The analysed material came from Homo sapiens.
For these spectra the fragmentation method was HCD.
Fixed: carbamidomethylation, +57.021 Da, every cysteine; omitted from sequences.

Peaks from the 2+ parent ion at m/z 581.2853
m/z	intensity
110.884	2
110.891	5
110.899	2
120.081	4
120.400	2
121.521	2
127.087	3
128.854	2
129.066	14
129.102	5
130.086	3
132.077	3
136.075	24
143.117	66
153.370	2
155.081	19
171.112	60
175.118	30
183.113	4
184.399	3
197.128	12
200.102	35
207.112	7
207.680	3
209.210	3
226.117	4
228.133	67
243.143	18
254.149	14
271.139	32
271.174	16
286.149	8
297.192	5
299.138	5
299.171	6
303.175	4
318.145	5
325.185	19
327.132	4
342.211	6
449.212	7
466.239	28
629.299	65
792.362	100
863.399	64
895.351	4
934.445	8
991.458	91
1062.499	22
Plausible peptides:
1) VAGAAYYYQR (confidence 0.99)
Calculated monoisotopic mass: 1160.5615 Da; Mass error: -4.7 ppm; Share of listed intensity explained: 82%; Bond coverage: 9 of 9; Protein: Cyanocobalamin reductase / alkylcobalamin dealkylase (MMACHC, Q9Y4U1); Taxon: Homo sapiens; Observed mass: 1160.556 Da; Residues whose order the peaks leave open: none
Fragment matches: 129.07 [internal-AG] | 136.08 [immonium Y] | 143.12 [a2] | 171.11 [b2] | 175.12 [y1] | 200.10 [internal-AGA] | 228.13 [b3] | 271.14 [internal-AGAA] | 271.17 [a4] | 286.15 [y2-NH3] | 299.14 [internal-YY-CO] | 299.17 [b4] | 303.18 [y2] | 327.13 [internal-YY] | 449.21 [y3-NH3] | 466.24 [y3] | 629.30 [y4] | 792.36 [y5] | 863.40 [y6] | 934.45 [y7] | 991.46 [y8] | 1062.50 [y9]